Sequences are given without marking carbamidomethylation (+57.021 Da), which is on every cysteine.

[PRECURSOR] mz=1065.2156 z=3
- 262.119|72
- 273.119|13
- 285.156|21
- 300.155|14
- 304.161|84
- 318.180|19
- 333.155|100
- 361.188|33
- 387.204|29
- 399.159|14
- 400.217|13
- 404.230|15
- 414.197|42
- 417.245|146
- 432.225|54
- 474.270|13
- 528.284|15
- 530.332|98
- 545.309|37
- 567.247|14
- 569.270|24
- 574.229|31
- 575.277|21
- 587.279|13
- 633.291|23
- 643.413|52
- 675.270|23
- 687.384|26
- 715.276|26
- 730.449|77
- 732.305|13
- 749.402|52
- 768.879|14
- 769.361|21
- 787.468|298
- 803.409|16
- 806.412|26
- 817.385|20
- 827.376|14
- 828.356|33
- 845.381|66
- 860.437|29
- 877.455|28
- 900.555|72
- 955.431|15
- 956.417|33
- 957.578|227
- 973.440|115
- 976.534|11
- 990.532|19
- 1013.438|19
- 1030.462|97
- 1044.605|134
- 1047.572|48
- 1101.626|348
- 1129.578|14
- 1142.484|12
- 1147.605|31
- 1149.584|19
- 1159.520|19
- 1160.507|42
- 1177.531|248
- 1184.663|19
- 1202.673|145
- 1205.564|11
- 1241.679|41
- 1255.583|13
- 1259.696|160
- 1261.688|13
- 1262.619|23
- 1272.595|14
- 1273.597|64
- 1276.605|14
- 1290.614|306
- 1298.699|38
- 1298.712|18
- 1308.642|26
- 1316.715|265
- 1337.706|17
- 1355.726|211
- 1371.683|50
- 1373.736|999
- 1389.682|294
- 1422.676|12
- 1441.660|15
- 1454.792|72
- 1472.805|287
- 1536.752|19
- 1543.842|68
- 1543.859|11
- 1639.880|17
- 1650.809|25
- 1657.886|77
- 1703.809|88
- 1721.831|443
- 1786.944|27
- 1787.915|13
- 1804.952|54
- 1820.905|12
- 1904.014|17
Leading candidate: LADNCTGLQGFLVFNAVGGGTGSGLGSLLLER
Assignment confidence: high
PTMs: only the fixed ones
Elemental formula: C139H225N39O45S
Mass error: +0.4 ppm
Bond coverage: 27 of 31
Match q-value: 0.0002
Peak identities: 304.161: y2 | 417.245: y3 | 530.332: y4 | 643.413: y5 | 730.449: y6 | 787.468: y7 | 900.555: y8 | 957.578: y9 | 1044.605: y10 | 1101.626: y11 | 1202.673: y12 | 1259.696: y13 | 1316.715: y14 | 1373.736: y15 | 1472.805: y16 | 1543.842: y17 | 1657.886: y18 | 1804.952: y19 | 1904.014: y20 | 300.155: b3 | 414.197: b4 | 574.229: b5 | 675.270: b6 | 845.381: b8 | 973.440: b9 | 1030.462: b10 | 1177.531: b11 | 1290.614: b12 | 1389.682: b13 | 1536.752: b14 | 1721.831: b16 | 1820.905: b17 | 400.217: y3-NH3 | 1184.663: y12-H2O | 1241.679: y13-H2O | 1298.712: y14-H2O | 1355.726: y15-H2O | 1454.792: y16-H2O | 1639.880: y18-H2O | 1786.944: y19-H2O | 1787.915: y19-NH3 | 715.276: b7-NH3 | 827.376: b8-H2O | 828.356: b8-NH3 | 955.431: b9-H2O | 956.417: b9-NH3 | 1013.438: b10-NH3 | 1159.520: b11-H2O | 1160.507: b11-NH3 | 1272.595: b12-H2O | 1273.597: b12-NH3 | 1371.683: b13-H2O | 1703.809: b16-H2O | 817.385: a8 | 1262.619: a12 | 262.119: int FN | 273.119: int GGGT | 285.156: int NAV | 318.180: int GFL | 333.155: int QGF | 361.188: int VFN | 432.225: int VFNA | 474.270: int LVFN

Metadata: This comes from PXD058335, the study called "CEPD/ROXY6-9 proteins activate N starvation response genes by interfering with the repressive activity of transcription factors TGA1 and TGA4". In terms of species, the sample is from Arabidopsis thaliana. Sample details: strain: Col-0; material: root; treatment: biotin 150 µM, 1 h; extract: streptavidin pull-down of biotinylated proteins. Protease for the digest: trypsin. Instrument for these spectra: Q Exactive HF. The software merged each recognised isotope cluster into one peak at charge 1.